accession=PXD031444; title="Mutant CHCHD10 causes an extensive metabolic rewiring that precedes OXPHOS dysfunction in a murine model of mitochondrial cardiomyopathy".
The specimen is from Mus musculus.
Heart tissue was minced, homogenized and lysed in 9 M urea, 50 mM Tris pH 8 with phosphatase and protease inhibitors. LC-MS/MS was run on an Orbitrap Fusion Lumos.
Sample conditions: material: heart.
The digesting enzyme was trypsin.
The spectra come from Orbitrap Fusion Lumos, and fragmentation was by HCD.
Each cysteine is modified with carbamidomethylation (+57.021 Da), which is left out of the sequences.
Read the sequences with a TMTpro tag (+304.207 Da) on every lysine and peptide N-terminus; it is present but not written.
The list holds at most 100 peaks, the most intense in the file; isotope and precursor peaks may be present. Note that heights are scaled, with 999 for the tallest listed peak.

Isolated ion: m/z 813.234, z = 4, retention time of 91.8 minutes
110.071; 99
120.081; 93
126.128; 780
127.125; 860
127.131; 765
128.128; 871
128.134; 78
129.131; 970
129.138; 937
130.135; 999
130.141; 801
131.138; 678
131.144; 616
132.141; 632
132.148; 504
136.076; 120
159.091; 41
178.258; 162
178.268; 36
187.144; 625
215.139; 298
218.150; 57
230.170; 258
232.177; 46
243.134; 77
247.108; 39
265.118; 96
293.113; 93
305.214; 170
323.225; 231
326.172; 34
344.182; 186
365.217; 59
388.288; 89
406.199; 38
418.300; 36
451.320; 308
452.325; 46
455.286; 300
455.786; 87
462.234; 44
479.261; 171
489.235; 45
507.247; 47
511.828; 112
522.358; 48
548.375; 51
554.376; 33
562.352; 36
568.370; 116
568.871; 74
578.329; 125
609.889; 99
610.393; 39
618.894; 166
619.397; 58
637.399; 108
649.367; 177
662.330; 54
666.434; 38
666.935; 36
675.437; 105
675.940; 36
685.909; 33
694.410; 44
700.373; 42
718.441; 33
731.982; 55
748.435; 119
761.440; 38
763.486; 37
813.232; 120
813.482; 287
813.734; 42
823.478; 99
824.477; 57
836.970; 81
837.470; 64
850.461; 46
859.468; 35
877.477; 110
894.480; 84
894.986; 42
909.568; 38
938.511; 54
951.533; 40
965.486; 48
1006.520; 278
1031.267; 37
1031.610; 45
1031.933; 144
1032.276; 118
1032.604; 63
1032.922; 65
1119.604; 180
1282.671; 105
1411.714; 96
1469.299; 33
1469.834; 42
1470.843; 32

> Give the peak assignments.
451.32 y1 +K
637.40 y2 +W
823.48 y3 +W
938.51 y4 +D
685.91 y5^2+ +K
836.97 y8^2+ +STN
894.48 y9^2+ +N(+0.98)
909.57 b3 +KGD
455.29 b3^2+
511.83 b4^2+ +I
568.37 b5^2+ +L
618.89 b6^2+ +T
675.44 b7^2+ +L
731.98 b8^2+ +L
609.89 b6-18^2+
666.43 b7-18^2+
813.23 p^4+
159.09 imm W
305.21 whole tag
126.13 reporter
127.13 reporter
127.13 reporter
128.13 reporter
128.13 reporter
129.13 reporter
129.14 reporter
130.14 reporter
130.14 reporter
131.14 reporter
131.14 reporter
132.14 reporter
132.15 reporter
452.33 y1 iso1
455.79 b3^2+ iso1
568.87 b5^2+ iso1
610.39 b6-18^2+ iso1
619.40 b6^2+ iso1
666.94 b7-18^2+ iso1
675.94 b7^2+ iso1
813.48 p^4+ iso1
813.73 p^4+ iso2
824.48 y3 iso1
837.47 y8^2+ iso1
894.99 y9^2+ iso1

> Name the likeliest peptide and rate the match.
KGDILTLLN(+0.98)STNKDWWK (85%) or KGDILTLLNSTNKDWWK at M+1 (5%) or KGDILTLLNSTN(+0.98)KDWWK (5%)

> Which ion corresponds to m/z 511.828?
The peak at m/z 511.828 is the ion b4^2+, which here means the first 4 residues (KGDI), charge 2+.